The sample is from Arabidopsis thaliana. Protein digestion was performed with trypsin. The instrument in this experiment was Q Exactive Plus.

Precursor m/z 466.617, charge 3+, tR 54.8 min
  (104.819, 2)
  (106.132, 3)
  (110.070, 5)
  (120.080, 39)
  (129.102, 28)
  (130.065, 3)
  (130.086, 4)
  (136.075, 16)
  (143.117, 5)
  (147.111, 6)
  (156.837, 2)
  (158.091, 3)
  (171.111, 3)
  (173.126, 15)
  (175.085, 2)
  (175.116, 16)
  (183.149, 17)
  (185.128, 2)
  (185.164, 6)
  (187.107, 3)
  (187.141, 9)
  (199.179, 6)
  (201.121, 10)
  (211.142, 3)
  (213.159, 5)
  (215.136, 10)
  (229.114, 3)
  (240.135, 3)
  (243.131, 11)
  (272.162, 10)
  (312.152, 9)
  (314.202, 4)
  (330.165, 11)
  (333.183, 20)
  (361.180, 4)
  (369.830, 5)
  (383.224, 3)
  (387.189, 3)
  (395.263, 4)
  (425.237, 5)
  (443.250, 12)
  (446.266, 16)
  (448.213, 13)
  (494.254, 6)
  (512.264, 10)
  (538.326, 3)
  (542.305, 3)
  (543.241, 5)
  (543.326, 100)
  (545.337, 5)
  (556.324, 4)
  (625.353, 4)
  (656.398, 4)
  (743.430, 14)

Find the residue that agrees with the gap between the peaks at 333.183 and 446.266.
The interval measures 113.083 and matches leucine or isoleucine (L/I), residue mass 113.084.

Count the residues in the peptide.
13 residues in total.

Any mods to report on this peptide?
Nope.

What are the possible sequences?
IESILVSLPLSAR
Posterior probability: 99%

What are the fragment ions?
158.091 (y1-NH3) | 173.126 (SI-CO internal) | 175.116 (y1) | 185.164 (LV-CO internal) | 201.121 (SI internal) | 211.142 (LP internal) | 213.159 (LV internal) | 215.136 (a2) | 243.131 (b2) | 272.162 (y5++) | 312.152 (b3-H2O) | 314.202 (SIL internal) | 330.165 (b3) | 333.183 (y3) | 425.237 (b4-H2O) | 443.250 (b4) | 446.266 (y4) | 556.324 (b5) | 656.398 (y6) | 743.430 (y7)

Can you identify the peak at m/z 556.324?
mz=556.324; ion=b5; description=the first 5 residues (IESIL), charge 1+

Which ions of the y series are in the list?
y1, y3, y4, y5, y6 and y7.